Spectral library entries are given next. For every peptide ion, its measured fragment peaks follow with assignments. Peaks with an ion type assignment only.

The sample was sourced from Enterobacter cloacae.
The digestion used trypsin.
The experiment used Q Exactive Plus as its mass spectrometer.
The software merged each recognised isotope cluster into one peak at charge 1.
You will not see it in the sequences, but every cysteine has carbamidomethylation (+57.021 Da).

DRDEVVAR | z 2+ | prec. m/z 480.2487
72.082 / 28 [V immonium]; 84.045 / 15 [E-18 immonium]; 112.088 / 16 [R-17 immonium]; 158.093 / 18 [y1-17]; 175.119 / 102 [y1]; 229.130 / 19 [y2-17]; 255.109 / 20 [b2-17]; 444.295 / 15 [y4]; 471.248 / 13 [p-18^2+]; 516.207 / 13 [b4];
573.340 / 21 [y5]; 615.277 / 19 [b5]; 688.364 / 38 [y6]; 714.345 / 26 [b6]; 785.385 / 25 [b7]; 827.440 / 21 [y7-17]; 844.466 / 199 [y7]; 959.491 / 999 [p]
Confidence in the match: 0.99

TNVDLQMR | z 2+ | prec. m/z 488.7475
72.082 / 243 [V immonium]; 74.061 / 560 [a1]; 84.045 / 125 [Q-17 immonium]; 86.097 / 456 [L/I immonium]; 87.056 / 51 [N immonium]; 88.040 / 37 [D immonium]; 101.072 / 47 [Q immonium]; 104.054 / 40 [M immonium]; 158.093 / 44 [y1-17]; 175.119 / 253 [y1];
188.104 / 89 [a2]; 198.088 / 63 [b2-18]; 199.072 / 107 [b2-17]; 216.098 / 825 [b2]; 289.134 / 28 [y2-17]; 298.141 / 53 [b3-17]; 306.161 / 110 [y2]; 413.167 / 84 [b4-17]; 417.190 / 48 [y3-17]; 434.219 / 235 [y3];
547.304 / 789 [y4]; 662.331 / 999 [y5]; 761.399 / 767 [y6]; 858.412 / 78 [y7-17]; 875.442 / 96 [y7]
Confidence in the match: 0.99

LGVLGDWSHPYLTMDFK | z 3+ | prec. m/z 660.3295
143.118 / 46 [a2]; 147.113 / 133 [y1]; 159.092 / 91 [W immonium]; 171.113 / 197 [b2]; 225.099 / 42 [internal-SH]; 270.182 / 324 [b3]; 276.171 / 40 [y2-18]; 286.140 / 49 [internal-LGD]; 294.182 / 499 [y2]; 348.124 / 34 [internal-TMD];
374.208 / 31 [internal-PYL]; 409.210 / 83 [y3]; 411.180 / 31 [internal-WSH]; 540.248 / 81 [y4]; 641.299 / 118 [y5]; 721.326 / 134 [internal-PYLTMD]; 754.384 / 71 [y6]; 917.445 / 89 [y7]; 996.492 / 42 [y8-18]; 1014.499 / 999 [y8];
1133.542 / 57 [y9-18]; 1151.556 / 230 [y9]; 1238.588 / 167 [y10]; 1424.671 / 140 [y11]; 1539.696 / 76 [y12]; 1578.703 / 36 [y13-18]; 1596.719 / 536 [y13]; 1709.804 / 478 [y14]; 1808.874 / 39 [y15]; 1865.895 / 206 [y16]
Confidence in the match: 0.99

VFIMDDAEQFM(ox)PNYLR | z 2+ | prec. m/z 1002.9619
175.119 / 234 [y1]; 219.150 / 293 [a2]; 247.145 / 666 [b2]; 288.204 / 109 [y2]; 360.229 / 229 [b3]; 662.364 / 999 [y5]; 745.404 / 121 [y6-64]; 809.400 / 304 [y6]; 892.470 / 207 [y7-64]; 956.466 / 256 [y7];
1020.530 / 281 [y8-64]; 1067.508 / 67 [y8-17]; 1084.531 / 151 [y8]; 1149.572 / 285 [y9-64]; 1213.571 / 144 [y9]; 1220.614 / 185 [y10-64]; 1284.609 / 97 [y10]; 1335.638 / 187 [y11-64]; 1399.638 / 136 [y11]; 1450.665 / 279 [y12-64];
1514.658 / 131 [y12]; 1581.708 / 267 [y13-64]; 1645.710 / 121 [y13]
Confidence in the match: 0.99